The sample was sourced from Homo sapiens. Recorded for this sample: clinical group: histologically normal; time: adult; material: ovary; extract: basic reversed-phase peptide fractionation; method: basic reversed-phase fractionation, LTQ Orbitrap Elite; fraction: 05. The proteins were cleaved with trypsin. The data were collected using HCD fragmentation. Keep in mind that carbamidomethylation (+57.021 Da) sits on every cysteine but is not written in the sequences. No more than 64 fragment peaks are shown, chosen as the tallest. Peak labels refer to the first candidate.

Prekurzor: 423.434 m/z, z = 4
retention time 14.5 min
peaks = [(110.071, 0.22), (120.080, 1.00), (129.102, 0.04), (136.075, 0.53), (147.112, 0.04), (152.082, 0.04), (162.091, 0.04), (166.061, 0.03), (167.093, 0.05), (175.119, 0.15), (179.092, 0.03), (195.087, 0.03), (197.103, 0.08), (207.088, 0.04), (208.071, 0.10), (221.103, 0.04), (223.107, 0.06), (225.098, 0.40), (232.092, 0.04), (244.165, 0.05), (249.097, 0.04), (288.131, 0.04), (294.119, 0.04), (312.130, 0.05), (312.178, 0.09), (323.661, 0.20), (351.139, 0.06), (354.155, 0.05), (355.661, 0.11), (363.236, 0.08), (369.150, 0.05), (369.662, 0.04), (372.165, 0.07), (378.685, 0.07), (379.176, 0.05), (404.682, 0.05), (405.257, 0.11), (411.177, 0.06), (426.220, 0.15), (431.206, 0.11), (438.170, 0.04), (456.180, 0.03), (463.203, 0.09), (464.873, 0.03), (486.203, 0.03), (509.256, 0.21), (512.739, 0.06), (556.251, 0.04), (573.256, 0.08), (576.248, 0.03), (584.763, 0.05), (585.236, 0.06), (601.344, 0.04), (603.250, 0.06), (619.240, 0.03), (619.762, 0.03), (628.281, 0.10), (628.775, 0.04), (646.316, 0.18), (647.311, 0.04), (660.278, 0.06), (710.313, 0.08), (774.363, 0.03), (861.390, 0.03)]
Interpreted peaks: 175.119 is y1 | 312.178 is y2 | 426.220 is y3 | 573.256 is y4 | 710.313 is y5 | 355.661 is y5²⁺ | 463.203 is y7²⁺ | 660.278 is y11²⁺ | 486.203 is y12³⁺ | 372.165 is b3 | 603.250 is b6 | 509.256 is y4-CH4SO | 646.316 is y5-CH4SO | 323.661 is y5-CH4SO²⁺ | 411.177 is y6-NH3²⁺ | 431.206 is y7-CH4SO²⁺ | 628.281 is y11-CH4SO²⁺ | 354.155 is b3-H2O | 585.236 is b6-H2O | 197.103 is internal-SH-CO | 207.088 is internal-SH-H2O | 225.098 is internal-SH | 232.092 is internal-SGS | 294.119 is internal-SHS-H2O | 312.130 is internal-SHS | 369.150 is internal-SHSG | 110.071 is Imm-H | 120.080 is Imm-F | 136.075 is Imm-Y
Putative peptide: FSHSGSYSQHM[Oxidation]NHR
Match confidence: almost certain, 99%
Other candidates: -
Chemical formula: C70H99N25O23S | Explained intensity: 73% | Cleavages seen: 9 of 13 | Measured neutral mass: 1689.707 Da